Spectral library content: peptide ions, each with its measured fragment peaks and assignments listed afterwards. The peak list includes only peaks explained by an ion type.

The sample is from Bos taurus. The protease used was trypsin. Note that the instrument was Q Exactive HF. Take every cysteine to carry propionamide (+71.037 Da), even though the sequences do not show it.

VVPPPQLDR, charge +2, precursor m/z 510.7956
72.081	13	V immonium
167.118	3	PP-CO internal
171.149	26	a2
175.119	6	y1
195.113	7	PP internal
199.144	10	b2
314.674	16	y5++
363.201	69	y6++
403.228	1	y3
411.727	100	y7++
531.291	1	y4
551.285	1	PPQLD internal
628.341	24	y5
648.334	3	PPPQLD internal
725.393	13	y6
822.446	18	y7
Posterior probability: 0.99

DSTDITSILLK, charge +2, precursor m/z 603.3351
84.081	5	K-NH3 immonium
86.097	100	L/I immonium
129.102	15	y1-H2O
130.086	7	y1-NH3
147.113	22	y1
175.072	18	a2
199.071	7	TD-H2O internal
201.124	13	SI internal
203.066	12	b2
215.138	6	IT internal
217.081	10	TD internal
227.176	9	IL internal
229.118	9	DI internal
260.197	15	y2
286.104	12	b3-H2O
373.281	13	y3
401.130	9	b4-H2O
415.256	6	ITSI internal
419.143	8	b4
486.364	8	y4
493.302	6	y9-H2O++
573.392	14	y5
674.439	34	y6
787.526	19	y7
902.554	20	y8
1003.599	10	y9
Posterior probability: 0.99